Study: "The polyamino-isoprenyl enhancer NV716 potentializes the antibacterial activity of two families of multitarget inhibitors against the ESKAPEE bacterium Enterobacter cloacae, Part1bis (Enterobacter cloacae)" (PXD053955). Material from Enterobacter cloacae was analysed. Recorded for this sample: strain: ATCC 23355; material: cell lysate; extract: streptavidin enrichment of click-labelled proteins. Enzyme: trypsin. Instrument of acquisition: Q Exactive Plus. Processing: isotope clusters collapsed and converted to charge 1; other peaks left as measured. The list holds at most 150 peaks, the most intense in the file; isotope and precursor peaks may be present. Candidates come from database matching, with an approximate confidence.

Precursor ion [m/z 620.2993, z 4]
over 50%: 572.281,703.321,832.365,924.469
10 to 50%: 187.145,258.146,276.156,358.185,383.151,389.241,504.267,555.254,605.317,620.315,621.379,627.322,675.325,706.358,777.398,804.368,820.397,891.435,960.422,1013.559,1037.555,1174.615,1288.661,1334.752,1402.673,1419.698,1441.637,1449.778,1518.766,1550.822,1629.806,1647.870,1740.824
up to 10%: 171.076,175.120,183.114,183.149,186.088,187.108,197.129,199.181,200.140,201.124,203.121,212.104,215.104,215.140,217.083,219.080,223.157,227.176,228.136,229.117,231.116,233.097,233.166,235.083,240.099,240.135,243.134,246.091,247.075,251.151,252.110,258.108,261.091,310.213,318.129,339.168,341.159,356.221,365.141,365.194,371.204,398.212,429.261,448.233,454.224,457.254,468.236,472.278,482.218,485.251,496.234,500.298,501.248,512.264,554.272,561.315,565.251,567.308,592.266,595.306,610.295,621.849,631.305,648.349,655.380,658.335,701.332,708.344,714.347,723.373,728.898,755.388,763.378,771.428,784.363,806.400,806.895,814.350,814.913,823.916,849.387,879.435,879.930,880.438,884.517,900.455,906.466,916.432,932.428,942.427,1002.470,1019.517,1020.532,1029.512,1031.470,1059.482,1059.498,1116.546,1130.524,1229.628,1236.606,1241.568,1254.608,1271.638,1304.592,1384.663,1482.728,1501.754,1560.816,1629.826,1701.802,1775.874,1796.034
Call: SNRVDMEQVMNHLFATTDLEK
Posterior probability: 0.99
Modifications: none | Molecular formula: C104H168N30O36S2 | Calculated monoisotopic mass: 2477.1679 Da | Mass error: +0.1 ppm | Intensity explained: 64% | Bond coverage: 17 of 20 | Observed mass: 2477.168 Da | Order not fixed by the main ion series: S1-R3, E20-K21
Fragment ions:
m/z 572.28: b5
m/z 924.47: y8
m/z 832.37: b7
m/z 703.32: b6
m/z 1518.77: y13
m/z 1629.81: y14-17
m/z 960.42: b8
m/z 1419.70: y12
m/z 777.40: y7
m/z 1037.56: y9
m/z 1174.62: y10
m/z 706.36: y6
m/z 1288.66: y11
m/z 389.24: y3
m/z 804.37: a7
m/z 675.33: a6
m/z 605.32: y5
m/z 1402.67: y12-17
m/z 383.15: MNH internal
m/z 358.19: b3
m/z 1441.64: b12
m/z 276.16: y2
m/z 504.27: y4
m/z 555.25: b5-17
m/z 258.15: y2-18
m/z 215.14: LE-28 internal
m/z 496.23: MNHL internal
m/z 240.10: EQ-18 internal
m/z 485.25: NRVD internal
m/z 457.25: b4
m/z 252.11: NH internal
m/z 454.22: y8-17^2
m/z 932.43: a8
m/z 814.91: y14-18^2
m/z 251.15: HL internal
m/z 1775.87: y15
m/z 906.47: y8-18
m/z 1701.80: b14
m/z 261.09: ME internal
m/z 823.92: y14^2
m/z 201.12: DL-28 internal
m/z 243.13: LE internal
m/z 1002.47: y17-18^2
m/z 200.14: QV-28 internal
m/z 879.93: y15-17^2
m/z 554.27: b5-18
m/z 1271.64: y11-17
m/z 219.08: DM-28 internal
m/z 814.35: b7-18
m/z 482.22: VMNH internal
m/z 258.11: EQ internal
m/z 215.10: VD internal
m/z 187.11: VD-28 internal
m/z 365.19: NHL internal
m/z 880.44: y15-17^2 M+1
m/z 879.44: y15-18^2
m/z 229.12: DL internal
m/z 318.13: TTD internal
m/z 341.16: b3-17
m/z 429.26: a4
m/z 228.14: QV internal
m/z 233.10: ME-28 internal
m/z 247.08: DM internal
m/z 223.16: HL-28 internal
m/z 203.12: VM-28 internal
m/z 217.08: TD internal
m/z 512.26: NHLF internal
m/z 1059.50: b9
m/z 246.09: MN internal
m/z 371.20: RVD internal
m/z 231.12: VM internal